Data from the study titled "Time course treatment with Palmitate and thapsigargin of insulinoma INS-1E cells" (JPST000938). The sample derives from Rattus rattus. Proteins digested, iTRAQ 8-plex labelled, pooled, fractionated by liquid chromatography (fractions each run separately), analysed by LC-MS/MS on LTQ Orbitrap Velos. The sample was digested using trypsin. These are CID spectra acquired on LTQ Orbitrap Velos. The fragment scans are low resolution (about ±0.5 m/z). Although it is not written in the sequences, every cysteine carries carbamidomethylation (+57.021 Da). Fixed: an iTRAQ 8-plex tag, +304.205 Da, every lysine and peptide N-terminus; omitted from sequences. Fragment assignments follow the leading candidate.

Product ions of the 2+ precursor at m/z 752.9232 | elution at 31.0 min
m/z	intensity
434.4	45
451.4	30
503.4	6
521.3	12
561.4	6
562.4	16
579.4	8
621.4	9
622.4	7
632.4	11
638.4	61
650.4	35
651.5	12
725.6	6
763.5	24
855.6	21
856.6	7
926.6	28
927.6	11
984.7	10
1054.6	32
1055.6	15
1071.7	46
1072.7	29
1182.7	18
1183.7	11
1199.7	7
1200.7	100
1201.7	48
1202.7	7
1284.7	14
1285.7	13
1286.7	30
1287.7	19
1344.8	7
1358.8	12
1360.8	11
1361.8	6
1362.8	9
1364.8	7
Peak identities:
y1 +K	451.4
y2 +Q	579.4
y4 +LY	855.6
y5 +E	984.7
y6 +S	1071.7
b1 +E	434.4
b2 +S	521.3
b3 +E	650.4
b4 +L	763.5
b5 +Y	926.6
b6 +Q	1054.6
y2-H2O	561.4
y2-NH3	562.4
y3-NH3	725.6
b2-H2O	503.4
b3-H2O	632.4
b3 iso1	651.5
y4 iso1	856.6
b5 iso1	927.6
b6 iso1	1055.6
y6 iso1	1072.7
Suggested sequence: ESELYQK
Match confidence: 99%
Alternative assignments: -
Modifications: only the fixed ones
Share of listed intensity explained: 51%
Cleavages seen: 6 of 6
Observed mass: 1503.832 Da